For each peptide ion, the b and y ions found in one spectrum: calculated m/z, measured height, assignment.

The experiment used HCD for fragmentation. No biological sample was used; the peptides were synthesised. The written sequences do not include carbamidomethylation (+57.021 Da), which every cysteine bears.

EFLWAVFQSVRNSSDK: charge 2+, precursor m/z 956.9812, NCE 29
147.113,17 y1
262.140,17 y2
277.118,58 b2
390.202,42 b3
576.282,17 b4
647.319,42 b5
669.344,17 y12++
706.348,25 y6
746.387,25 b6
762.384,50 y13++
805.416,8 y7
818.926,33 y14++
892.448,50 y8
893.456,17 b7
1020.507,33 y9
1167.575,100 y10
1266.644,58 y11
1337.681,67 y12
1523.760,25 y13

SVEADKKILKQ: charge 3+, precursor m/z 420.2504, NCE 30
147.076,62 y1
187.108,36 b2
275.171,22 y2
316.150,2 b3
379.268,22 y6++
388.255,11 y3
436.782,7 y7++
472.300,29 y8++
501.340,9 y4
536.822,100 y9++
586.356,11 y10++
629.434,11 y5
757.529,4 y6
872.556,7 y7

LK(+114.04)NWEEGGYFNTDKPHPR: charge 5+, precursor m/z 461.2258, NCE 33
175.119,8 y1
205.119,2 y3++
253.645,6 y4++
272.172,33 y2
317.693,11 y5++
328.679,2 b4++
356.229,8 b2
371.193,4 y9+++
375.206,8 y6++
409.231,12 y3
425.547,2 y10+++
425.730,22 y7++
444.555,2 y11+++
463.562,2 y12+++
470.272,14 b3
482.752,47 y8++
506.283,100 y4
556.286,47 y9++
634.378,23 y5
637.817,5 y10++
656.351,13 b4
666.328,6 y11++
694.839,12 y12++
749.405,16 y6
759.360,2 y13++
785.394,3 b5
850.453,11 y7
964.496,6 y8
1028.480,2 b8
1111.564,2 y9